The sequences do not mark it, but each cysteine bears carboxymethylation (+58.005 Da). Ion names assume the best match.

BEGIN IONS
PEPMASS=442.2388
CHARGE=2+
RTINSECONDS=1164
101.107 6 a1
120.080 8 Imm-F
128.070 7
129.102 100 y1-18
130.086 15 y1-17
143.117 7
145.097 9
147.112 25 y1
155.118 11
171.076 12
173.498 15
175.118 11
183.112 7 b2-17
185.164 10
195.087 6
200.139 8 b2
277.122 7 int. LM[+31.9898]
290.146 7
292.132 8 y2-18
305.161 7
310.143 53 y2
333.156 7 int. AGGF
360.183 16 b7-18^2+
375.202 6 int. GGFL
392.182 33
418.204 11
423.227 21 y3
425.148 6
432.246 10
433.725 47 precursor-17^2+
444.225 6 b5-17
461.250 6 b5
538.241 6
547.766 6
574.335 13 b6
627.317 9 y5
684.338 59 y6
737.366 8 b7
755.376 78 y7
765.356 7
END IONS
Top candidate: KAGGFLM[+31.9898]K, probability 0.90
Formula: C39H66N10O11S; Monoisotopic mass: 882.4633 Da; Intensity explained: 74%; Backbone bonds with an ion: 6 of 7; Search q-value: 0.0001; Order not fixed by the main ion series: G4-F5

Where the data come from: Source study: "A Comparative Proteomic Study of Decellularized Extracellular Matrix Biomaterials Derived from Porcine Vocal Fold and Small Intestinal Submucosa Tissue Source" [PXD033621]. Organism of origin: Sus scrofa. Recorded for this sample: material: small intestinal submucosa; treatment: decellularized (commercial). Proteolysis was carried out with trypsin. Instrument of acquisition: Orbitrap Fusion.